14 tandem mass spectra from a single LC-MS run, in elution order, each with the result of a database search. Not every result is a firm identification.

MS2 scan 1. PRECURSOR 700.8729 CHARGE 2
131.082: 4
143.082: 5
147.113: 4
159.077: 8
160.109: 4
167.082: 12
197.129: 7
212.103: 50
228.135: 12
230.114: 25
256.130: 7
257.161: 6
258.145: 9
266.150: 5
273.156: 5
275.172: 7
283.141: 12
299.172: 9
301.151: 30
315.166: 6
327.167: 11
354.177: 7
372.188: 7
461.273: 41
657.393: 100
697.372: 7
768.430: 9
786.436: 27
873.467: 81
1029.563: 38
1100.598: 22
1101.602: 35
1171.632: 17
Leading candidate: ASAAAK(+27.99)SEPVSVQK - strong
Precursor mass error: +0.4 ppm; Explained intensity: 87%; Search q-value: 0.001; From protein: PDZ and LIM domain protein 5 (Pdlim5, Q8CI51)
Explained peaks: 131.082 is a(2) | 143.082 is internal-AA | 147.113 is y(1) | 159.077 is b(2) | 197.129 is internal-PV | 212.103 is b(3)-H2O | 228.135 is internal-AK(+27.99) | 230.114 is b(3) | 257.161 is y(2)-H2O | 258.145 is y(2)-NH3 | 273.156 is a(4) | 275.172 is y(2) | 283.141 is b(4)-H2O | 299.172 is internal-AAK(+27.99) | 301.151 is b(4) | 315.166 is internal-AK(+27.99)S | 354.177 is b(5)-H2O | 372.188 is b(5) | 461.273 is y(4) | 657.393 is y(6) | 768.430 is y(7)-H2O | 786.436 is y(7) | 873.467 is y(8) | 1029.563 is y(9) | 1100.598 is y(10) | 1171.632 is y(11)

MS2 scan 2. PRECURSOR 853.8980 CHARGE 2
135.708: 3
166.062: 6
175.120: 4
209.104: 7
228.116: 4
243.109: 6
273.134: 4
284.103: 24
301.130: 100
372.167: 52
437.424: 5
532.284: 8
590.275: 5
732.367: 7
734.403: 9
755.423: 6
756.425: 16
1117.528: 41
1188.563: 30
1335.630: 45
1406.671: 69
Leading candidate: YHAFAGAEQAETAANR - strong
Precursor mass error: +0.4 ppm; Explained intensity: 82%; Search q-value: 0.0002
Explained peaks: 175.120 is y(1) | 209.104 is internal-HA | 273.134 is a(2) | 301.130 is b(2) | 372.167 is b(3) | 532.284 is y(5) | 590.275 is b(5) | 732.367 is y(7) | 1117.528 is y(11) | 1188.563 is y(12) | 1335.630 is y(13) | 1406.671 is y(14)

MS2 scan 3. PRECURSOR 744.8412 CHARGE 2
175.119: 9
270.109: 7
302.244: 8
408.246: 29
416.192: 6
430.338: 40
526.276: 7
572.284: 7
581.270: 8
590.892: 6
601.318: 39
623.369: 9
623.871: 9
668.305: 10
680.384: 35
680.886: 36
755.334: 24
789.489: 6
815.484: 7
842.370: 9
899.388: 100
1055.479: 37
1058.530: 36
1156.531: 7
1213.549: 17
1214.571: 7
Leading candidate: AGFGTK(+27.99)GSSSSMTSR - strong
Precursor mass error: +0.3 ppm; Explained intensity: 45%; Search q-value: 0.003; From protein: Desmin (Des, P31001)
Explained peaks: 175.119 is y(1) | 416.192 is b(5)-H2O | 572.284 is b(6)-H2O | 581.270 is y(5) | 668.305 is y(6) | 755.334 is y(7) | 842.370 is y(8) | 899.388 is y(9) | 1055.479 is y(10) | 1156.531 is y(11) | 1213.549 is y(12)

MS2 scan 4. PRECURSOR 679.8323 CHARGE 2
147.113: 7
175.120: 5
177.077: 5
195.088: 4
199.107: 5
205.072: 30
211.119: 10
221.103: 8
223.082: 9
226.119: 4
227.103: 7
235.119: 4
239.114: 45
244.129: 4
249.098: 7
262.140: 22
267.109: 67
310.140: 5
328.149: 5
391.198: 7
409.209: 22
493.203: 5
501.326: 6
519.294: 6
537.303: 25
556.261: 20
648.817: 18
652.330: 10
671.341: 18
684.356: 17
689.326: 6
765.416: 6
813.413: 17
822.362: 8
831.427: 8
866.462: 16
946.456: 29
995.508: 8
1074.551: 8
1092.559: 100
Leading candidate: (+27.99)-THPETLDKFDK - strong; alternatively T(+27.99)HPETLDKFDK - very weak
Too few site-determining ions to place the modification firmly.
Precursor mass error: -1.0 ppm; Explained intensity: 72%; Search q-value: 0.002; From protein: Myoglobin (Mb, P04247)
Explained peaks (top candidate): 147.113 is y(1) | 199.107 is internal-PE-CO | 227.103 is internal-PE | 235.119 is internal-HP | 239.114 is a(2) | 244.129 is y(2)-H2O | 249.098 is b(2)-H2O | 262.140 is y(2) | 267.109 is b(2) | 310.140 is internal-PET-H2O | 328.149 is internal-PET | 391.198 is y(3)-H2O | 409.209 is y(3) | 493.203 is b(4) | 519.294 is y(4)-H2O | 537.303 is y(4) | 556.261 is internal-PETLD | 652.330 is y(5) | 684.356 is internal-PETLDK | 689.326 is b(6)-H2O | 765.416 is y(6) | 822.362 is b(7) | 866.462 is y(7) | 995.508 is y(8) | 1074.551 is y(9)-H2O | 1092.559 is y(9)

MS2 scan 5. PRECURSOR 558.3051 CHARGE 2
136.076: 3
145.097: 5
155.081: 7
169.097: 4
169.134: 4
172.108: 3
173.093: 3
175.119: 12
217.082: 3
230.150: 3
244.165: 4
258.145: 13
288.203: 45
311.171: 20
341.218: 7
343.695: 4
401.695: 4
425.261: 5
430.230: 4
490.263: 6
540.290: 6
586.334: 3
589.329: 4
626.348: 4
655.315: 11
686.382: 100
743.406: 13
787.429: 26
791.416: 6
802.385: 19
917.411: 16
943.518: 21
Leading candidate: ATK(+27.99)TPVSDLR - strong
Precursor mass error: -2.3 ppm; Explained intensity: 72%; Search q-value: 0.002; From protein: Titin (Ttn, A2ASS6)
Explained peaks: 145.097 is a(2) | 155.081 is b(2)-H2O | 173.093 is b(2) | 175.119 is y(1) | 230.150 is internal-TK(+27.99)-CO | 258.145 is internal-TK(+27.99) | 288.203 is y(2) | 311.171 is b(3)-H2O | 343.695 is y(6)²⁺ | 430.230 is b(4) | 490.263 is y(4) | 589.329 is y(5) | 626.348 is b(6) | 686.382 is y(6) | 787.429 is y(7) | 943.518 is y(8)

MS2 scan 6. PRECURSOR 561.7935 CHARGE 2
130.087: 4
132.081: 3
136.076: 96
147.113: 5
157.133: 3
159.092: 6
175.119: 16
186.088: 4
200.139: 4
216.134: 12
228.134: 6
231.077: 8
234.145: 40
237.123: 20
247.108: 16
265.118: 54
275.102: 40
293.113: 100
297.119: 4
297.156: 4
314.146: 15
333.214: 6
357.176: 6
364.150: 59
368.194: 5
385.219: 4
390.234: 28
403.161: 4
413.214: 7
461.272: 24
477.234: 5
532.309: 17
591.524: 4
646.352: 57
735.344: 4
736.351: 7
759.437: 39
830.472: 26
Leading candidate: (+27.99)-TYALNAAGVSK - strong
Precursor mass error: +0.7 ppm; Explained intensity: 84%; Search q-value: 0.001; From protein: Titin (Ttn, A2ASS6)
Explained peaks: 130.087 is y(1)-NH3 | 136.076 is Y immonium | 147.113 is y(1) | 186.088 is internal-NA | 200.139 is internal-LN-CO | 216.134 is y(2)-H2O | 228.134 is internal-LN | 234.145 is y(2) | 265.118 is a(2) | 275.102 is b(2)-H2O | 293.113 is b(2) | 314.146 is internal-NAAG | 333.214 is y(3) | 364.150 is b(3) | 390.234 is y(4) | 461.272 is y(5) | 477.234 is b(4) | 532.309 is y(6) | 646.352 is y(7) | 759.437 is y(8) | 830.472 is y(9)

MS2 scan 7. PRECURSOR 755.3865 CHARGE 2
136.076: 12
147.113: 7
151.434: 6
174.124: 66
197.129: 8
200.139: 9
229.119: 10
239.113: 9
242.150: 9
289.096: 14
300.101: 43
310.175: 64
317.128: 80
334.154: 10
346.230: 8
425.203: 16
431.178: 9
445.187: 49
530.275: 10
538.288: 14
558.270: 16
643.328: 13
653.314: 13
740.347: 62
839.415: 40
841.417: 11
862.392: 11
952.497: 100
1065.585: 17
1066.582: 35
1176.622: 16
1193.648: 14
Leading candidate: K(+27.99)C(+57.02)QILVSDIDYK - strong
Precursor mass error: +2.6 ppm; Explained intensity: 77%; From protein: Nebulin (Neb, A0A571BF58)
Explained peaks: 136.076 is Y immonium | 147.113 is y(1) | 229.119 is internal-DI | 242.150 is internal-QI | 289.096 is internal-C(+57.02)Q | 300.101 is b(2)-NH3 | 310.175 is y(2) | 317.128 is b(2) | 425.203 is y(3) | 431.178 is internal-SDID | 445.187 is b(3) | 530.275 is a(4) | 538.288 is y(4) | 558.270 is b(4) | 653.314 is y(5) | 740.347 is y(6) | 839.415 is y(7) | 952.497 is y(8) | 1065.585 is y(9) | 1176.622 is y(10)-NH3 | 1193.648 is y(10)

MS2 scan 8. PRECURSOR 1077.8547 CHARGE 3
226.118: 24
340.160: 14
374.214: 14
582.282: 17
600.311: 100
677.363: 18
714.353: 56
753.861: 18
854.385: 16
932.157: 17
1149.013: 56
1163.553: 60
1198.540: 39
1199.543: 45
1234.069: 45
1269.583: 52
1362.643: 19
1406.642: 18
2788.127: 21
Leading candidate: LLGPQNAAAVFQAQN(+0.98)SDVQDSPQHNPEQAR - moderate; alternatively LLGPQNAAAVFQAQ(+0.98)NSDVQDSPQHNPEQAR - very weak; alternatively LLGPQNAAAVFQ(+0.98)AQNSDVQDSPQHNPEQAR - very weak
Too few site-determining ions to place the modification firmly.
From protein: Myotilin (Myot, Q9JIF9)
Explained peaks (top candidate): 226.118 is internal-PQ | 340.160 is internal-PQN | 374.214 is y(3) | 582.282 is y(10)²⁺ | 600.311 is y(5) | 677.363 is b(7)-NH3 | 714.353 is y(6) | 854.385 is y(15)²⁺ | 1149.013 is y(20)²⁺ | 1163.553 is y(10) | 1198.540 is y(21)²⁺ | 1234.069 is y(22)²⁺ | 1269.583 is y(23)²⁺ | 1406.642 is y(12)

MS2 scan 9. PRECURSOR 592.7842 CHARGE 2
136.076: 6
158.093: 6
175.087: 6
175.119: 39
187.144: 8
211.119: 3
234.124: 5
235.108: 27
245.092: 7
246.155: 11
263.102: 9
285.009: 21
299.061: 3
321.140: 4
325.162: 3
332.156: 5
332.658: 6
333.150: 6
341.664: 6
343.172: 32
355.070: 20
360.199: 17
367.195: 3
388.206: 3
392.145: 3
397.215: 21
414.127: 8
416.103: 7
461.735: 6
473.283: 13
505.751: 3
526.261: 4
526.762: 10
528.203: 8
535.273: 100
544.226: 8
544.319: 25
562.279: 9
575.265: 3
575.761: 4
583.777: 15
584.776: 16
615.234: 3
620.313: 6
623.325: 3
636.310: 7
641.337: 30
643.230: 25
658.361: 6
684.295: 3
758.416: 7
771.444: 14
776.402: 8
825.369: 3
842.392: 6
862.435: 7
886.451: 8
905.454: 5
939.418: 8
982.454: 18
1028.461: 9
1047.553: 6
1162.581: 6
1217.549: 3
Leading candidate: unknown

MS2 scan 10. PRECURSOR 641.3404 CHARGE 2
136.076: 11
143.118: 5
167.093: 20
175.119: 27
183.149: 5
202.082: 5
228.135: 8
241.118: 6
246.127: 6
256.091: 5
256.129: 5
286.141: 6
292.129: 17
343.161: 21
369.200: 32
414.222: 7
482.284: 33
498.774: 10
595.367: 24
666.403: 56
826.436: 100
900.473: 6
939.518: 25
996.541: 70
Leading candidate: DGLGLC(+57.02)ALIH(+57.02)R - strong
Precursor mass error: +0.2 ppm; Explained intensity: 81%; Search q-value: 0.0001; From protein: Alpha-actinin-2 (Actn2, Q9JI91)
Explained peaks: 175.119 is y(1) | 228.135 is internal-GLG | 286.141 is b(3) | 343.161 is b(4) | 369.200 is y(2) | 482.284 is y(3) | 498.774 is y(8)²⁺ | 595.367 is y(4) | 666.403 is y(5) | 826.436 is y(6) | 939.518 is y(7) | 996.541 is y(8)

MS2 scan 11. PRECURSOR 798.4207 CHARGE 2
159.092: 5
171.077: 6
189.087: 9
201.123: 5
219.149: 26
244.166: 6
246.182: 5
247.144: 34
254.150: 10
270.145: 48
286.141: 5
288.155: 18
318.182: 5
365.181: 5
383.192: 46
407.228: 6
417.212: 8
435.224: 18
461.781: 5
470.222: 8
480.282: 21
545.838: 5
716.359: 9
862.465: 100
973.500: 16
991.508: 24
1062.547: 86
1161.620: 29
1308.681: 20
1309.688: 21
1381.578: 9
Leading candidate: TSVFVAEPK(+27.99)ESFVK - strong
Precursor mass error: +1.6 ppm; Explained intensity: 94%; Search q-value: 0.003; From protein: Myosin-2 (Myh2, G3UW82)
Explained peaks: 171.077 is b(2)-H2O | 189.087 is b(2) | 219.149 is internal-VF-CO | 246.182 is y(2) | 247.144 is internal-VF | 254.150 is internal-PK(+27.99) | 270.145 is b(3)-H2O | 286.141 is internal-K(+27.99)E | 288.155 is b(3) | 318.182 is internal-FVA | 365.181 is internal-EPK(+27.99)-H2O | 383.192 is internal-EPK(+27.99) | 407.228 is a(4) | 417.212 is b(4)-H2O | 435.224 is b(4) | 470.222 is internal-PK(+27.99)ES | 480.282 is y(4) | 716.359 is b(7)-H2O | 862.465 is y(7) | 973.500 is y(8)-H2O | 991.508 is y(8) | 1062.547 is y(9) | 1161.620 is y(10) | 1308.681 is y(11) | 1309.688 is y(11) isotope

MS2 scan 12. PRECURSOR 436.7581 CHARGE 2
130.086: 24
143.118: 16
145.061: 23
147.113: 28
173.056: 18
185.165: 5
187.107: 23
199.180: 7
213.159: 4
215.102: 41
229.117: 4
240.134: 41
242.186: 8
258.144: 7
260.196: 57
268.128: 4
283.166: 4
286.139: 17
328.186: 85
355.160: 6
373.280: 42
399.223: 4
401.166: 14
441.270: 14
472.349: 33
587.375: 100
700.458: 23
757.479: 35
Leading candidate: N(+0.98)GLDVLLK - very strong
Precursor mass error: +0.2 ppm; Explained intensity: 89%; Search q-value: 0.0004; From protein: Mitochondrial 2-oxoglutarate/malate carrier protein (Slc25a11, Q9CR62)
Explained peaks: 130.086 is y(1)-NH3 | 145.061 is a(2) | 147.113 is y(1) | 173.056 is b(2) | 185.165 is internal-VL-CO | 187.107 is internal-DV-CO | 213.159 is internal-VL | 215.102 is internal-DV | 229.117 is internal-LD | 242.186 is y(2)-H2O | 258.144 is a(3) | 260.196 is y(2) | 268.128 is b(3)-H2O | 286.139 is b(3) | 328.186 is internal-LDV | 373.280 is y(3) | 401.166 is b(4) | 441.270 is internal-LDVL | 472.349 is y(4) | 587.375 is y(5) | 700.458 is y(6) | 757.479 is y(7)

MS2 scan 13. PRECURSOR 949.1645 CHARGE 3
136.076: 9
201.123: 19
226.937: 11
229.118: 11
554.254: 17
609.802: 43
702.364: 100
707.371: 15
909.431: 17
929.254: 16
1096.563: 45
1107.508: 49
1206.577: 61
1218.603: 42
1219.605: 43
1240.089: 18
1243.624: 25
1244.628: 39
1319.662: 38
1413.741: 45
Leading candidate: VEADLAGHGQEVLIGLFK(+27.99)THPETLDK - very weak; alternatively VEADLAGHGQEVLIGLFKT(+27.99)HPETLDK - very weak
Too few site-determining ions to place the modification firmly.
Explained peaks (top candidate): 201.123 is a(2) | 229.118 is b(2) | 554.254 is b(11)²⁺ | 702.364 is y(6) | 707.371 is y(12)²⁺ | 1096.563 is y(9) | 1107.508 is b(11) | 1206.577 is b(12) | 1243.624 is y(10) | 1319.662 is b(13) | 1413.741 is y(12)

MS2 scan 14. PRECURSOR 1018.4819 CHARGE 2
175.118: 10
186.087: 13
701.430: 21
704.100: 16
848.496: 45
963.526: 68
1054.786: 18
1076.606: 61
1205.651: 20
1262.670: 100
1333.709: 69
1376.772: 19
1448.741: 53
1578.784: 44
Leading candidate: SGEGQEDAGELDFSGLLK(+27.99)R - strong
Precursor mass error: -0.1 ppm; Explained intensity: 83%; From protein: Myosin-binding protein C, slow-type (Mybpc1, A0A571BEN1)
Explained peaks: 175.118 is y(1) | 186.087 is internal-GQ | 701.430 is y(6) | 848.496 is y(7) | 963.526 is y(8) | 1076.606 is y(9) | 1205.651 is y(10) | 1262.670 is y(11) | 1333.709 is y(12) | 1448.741 is y(13)

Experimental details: In terms of species, the sample is from Mus musculus. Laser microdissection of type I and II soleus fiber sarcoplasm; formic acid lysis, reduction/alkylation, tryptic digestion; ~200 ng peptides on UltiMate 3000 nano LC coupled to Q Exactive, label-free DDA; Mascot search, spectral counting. Recorded for this sample: material: soleus muscle fiber sarcoplasm, laser-microdissected; extract: tryptic digest. Digestion of the proteins employed trypsin. The spectra were recorded on Q Exactive.